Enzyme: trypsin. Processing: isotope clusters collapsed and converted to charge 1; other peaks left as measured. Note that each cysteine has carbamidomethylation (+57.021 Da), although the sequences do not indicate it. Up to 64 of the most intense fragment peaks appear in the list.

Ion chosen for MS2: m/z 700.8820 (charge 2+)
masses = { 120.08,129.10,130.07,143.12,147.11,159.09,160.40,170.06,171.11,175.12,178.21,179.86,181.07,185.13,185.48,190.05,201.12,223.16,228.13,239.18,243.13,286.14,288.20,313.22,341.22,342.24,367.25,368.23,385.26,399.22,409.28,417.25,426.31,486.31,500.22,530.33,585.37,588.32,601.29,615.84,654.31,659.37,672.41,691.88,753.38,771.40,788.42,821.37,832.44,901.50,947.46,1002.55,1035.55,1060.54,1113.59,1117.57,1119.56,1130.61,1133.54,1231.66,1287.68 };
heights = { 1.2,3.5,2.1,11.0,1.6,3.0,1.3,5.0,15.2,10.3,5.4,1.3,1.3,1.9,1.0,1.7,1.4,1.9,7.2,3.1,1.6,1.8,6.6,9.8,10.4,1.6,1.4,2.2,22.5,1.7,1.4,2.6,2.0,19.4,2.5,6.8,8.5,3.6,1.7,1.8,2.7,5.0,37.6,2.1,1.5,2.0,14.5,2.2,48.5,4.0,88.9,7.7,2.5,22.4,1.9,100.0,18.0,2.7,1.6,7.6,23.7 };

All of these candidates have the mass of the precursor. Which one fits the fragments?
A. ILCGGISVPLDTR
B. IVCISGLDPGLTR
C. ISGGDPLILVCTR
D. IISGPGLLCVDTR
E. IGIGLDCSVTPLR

Option: E; peptide: IGIGLDCSVTPLR. Matches (b and y ions) = 2 for A, 2 for B, 3 for C, 2 for D and 14 for E.

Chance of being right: 0.99
Fragment assignments: 1117.57 is y10, 947.46 is y8, 832.44 is y7, 672.41 is y6, 1287.68 is y12, 385.26 is y3, 1060.54 is y9, 486.31 is y4, 171.11 is b2, 143.12 is a2, 341.22 is b4, 175.12 is y1, 313.22 is a4, 585.37 is y5, 228.13 is internal GIG, 288.20 is y2, 368.23 is y3-NH3, 691.88 is prec-H2O(2+), 615.84 is y11(2+), 286.14 is internal GLD, 399.22 is internal IGLD, 201.12 is internal VT, 367.25 is y3-H2O